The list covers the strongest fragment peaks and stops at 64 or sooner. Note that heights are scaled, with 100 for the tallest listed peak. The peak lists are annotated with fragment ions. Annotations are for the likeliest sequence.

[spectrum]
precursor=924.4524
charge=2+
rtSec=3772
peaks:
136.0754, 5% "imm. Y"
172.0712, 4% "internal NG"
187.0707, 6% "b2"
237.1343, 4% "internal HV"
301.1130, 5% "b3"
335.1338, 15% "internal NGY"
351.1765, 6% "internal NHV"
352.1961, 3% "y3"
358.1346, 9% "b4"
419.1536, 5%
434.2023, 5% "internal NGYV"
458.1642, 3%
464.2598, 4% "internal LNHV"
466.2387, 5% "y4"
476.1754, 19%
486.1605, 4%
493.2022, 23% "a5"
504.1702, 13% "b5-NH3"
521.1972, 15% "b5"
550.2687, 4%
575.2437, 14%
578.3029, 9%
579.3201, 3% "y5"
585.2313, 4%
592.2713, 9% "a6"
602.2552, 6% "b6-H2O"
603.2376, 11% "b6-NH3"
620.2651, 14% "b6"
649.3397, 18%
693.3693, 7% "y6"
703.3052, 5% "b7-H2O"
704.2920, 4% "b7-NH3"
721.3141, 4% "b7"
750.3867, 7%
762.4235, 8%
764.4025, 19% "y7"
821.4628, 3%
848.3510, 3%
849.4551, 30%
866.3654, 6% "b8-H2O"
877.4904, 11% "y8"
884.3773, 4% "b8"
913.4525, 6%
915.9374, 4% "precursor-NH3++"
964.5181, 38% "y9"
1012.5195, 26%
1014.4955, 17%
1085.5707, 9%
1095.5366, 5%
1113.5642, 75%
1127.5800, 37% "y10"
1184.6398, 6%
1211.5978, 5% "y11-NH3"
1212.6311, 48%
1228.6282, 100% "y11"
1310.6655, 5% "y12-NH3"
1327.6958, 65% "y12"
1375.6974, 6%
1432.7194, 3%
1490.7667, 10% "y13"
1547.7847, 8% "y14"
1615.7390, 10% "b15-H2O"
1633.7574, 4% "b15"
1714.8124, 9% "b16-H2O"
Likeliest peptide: GENGYVTYSIANLNHVP
Est. probability: 0.99
Formula: C82H122N22O27
Theoretical neutral mass: 1846.8850 Da
Precursor error: +2.9 ppm
Backbone bonds with an ion: 14 of 16
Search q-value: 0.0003
Source protein: FAT atypical cadherin 1 (FAT1, A0A3Q1M5W5)
Taxon: Bos taurus
Observed mass: 1846.890 Da

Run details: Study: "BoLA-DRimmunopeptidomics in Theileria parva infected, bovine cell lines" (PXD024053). Biological source: Bos taurus. The analysis was done without digesting the sample with a protease.